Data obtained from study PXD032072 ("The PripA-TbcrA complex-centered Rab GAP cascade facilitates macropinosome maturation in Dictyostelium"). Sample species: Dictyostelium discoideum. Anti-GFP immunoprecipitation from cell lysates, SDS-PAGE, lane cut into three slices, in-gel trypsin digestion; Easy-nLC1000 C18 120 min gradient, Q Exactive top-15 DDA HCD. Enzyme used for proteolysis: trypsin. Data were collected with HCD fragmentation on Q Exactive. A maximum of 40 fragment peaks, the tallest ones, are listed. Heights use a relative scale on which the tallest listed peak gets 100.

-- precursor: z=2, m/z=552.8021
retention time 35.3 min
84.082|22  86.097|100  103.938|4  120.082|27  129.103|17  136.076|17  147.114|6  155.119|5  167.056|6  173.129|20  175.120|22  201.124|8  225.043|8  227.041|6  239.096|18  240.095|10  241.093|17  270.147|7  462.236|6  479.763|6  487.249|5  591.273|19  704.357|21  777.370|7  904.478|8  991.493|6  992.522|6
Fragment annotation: 175.12 [y1], 462.24 [y4], 591.27 [y5], 704.36 [y6], 904.48 [y8], 991.49 [y9], 201.12 [b2], 487.25 [y9-H2O++], 270.15 [b3-H2O], 173.13 [a2], 86.10 [imm L/I]
Putative peptide: ISSIIEDATR
Chance of being right: 99%
Also possible: nothing close
Elemental formula: C46H81N13O18 | Calculated monoisotopic mass: 1103.5823 Da | Precursor error: +6.7 ppm | Bond coverage: 6 of 9 | Organism: Dictyostelium discoideum | Residues the ladder does not order: S3-I4, D7-T9